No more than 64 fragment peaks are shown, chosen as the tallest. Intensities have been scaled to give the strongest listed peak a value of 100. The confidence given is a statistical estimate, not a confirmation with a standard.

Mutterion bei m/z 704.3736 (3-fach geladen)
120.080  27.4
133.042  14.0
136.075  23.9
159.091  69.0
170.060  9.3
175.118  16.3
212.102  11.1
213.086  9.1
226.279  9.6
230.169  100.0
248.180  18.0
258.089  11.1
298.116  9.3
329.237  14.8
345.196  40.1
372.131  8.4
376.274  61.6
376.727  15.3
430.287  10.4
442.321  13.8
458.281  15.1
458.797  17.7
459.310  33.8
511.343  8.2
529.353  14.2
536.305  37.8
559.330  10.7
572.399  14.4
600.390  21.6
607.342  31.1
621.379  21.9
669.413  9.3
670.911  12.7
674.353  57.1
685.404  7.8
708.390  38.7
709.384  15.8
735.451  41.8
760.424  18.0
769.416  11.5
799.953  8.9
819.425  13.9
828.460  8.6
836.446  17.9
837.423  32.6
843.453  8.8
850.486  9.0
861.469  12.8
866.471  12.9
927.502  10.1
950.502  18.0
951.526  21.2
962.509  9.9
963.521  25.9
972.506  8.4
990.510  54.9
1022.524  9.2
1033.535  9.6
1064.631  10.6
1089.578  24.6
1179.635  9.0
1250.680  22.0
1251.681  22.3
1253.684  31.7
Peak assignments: 133.042 -> imm. C(cam), 159.091 -> imm. W, 230.169 -> tag ion, 329.237 -> b1, 376.274 -> y1, 442.321 -> b2, 511.343 -> b3-H2O, 529.353 -> b3, 536.305 -> y2, 572.399 -> a4, 600.390 -> b4, 607.342 -> y3, 708.390 -> y4, 760.424 -> b5, 819.425 -> y5-NH3, 836.446 -> y5, 843.453 -> b6-H2O, 861.469 -> b6, 962.509 -> a7, 972.506 -> b7-H2O, 990.510 -> b7, 1022.524 -> y6, 1089.578 -> b8
Putative IDs:
1) (tmt)-VISAC(cam)TEVWQTAC(cam)K(tmt) - very high, 99%
Formula: C86[13C]8H153N21[15N]2O27S2
Precursor error: +1.6 ppm
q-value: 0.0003
Source protein: F-box/WD repeat-containing protein 2 (FBXW2, Q9UKT8)
Neutral mass: 2110.099 Da

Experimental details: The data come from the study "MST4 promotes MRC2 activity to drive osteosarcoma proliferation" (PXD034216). The biological source of the sample is Homo sapiens. Experimental condition: strain: SaOS-2; material: osteosarcoma cells; tmt mix: MST4 overexpression and empty vector control, three replicates each. enzyme=trypsin. Acquired on Orbitrap Fusion with HCD.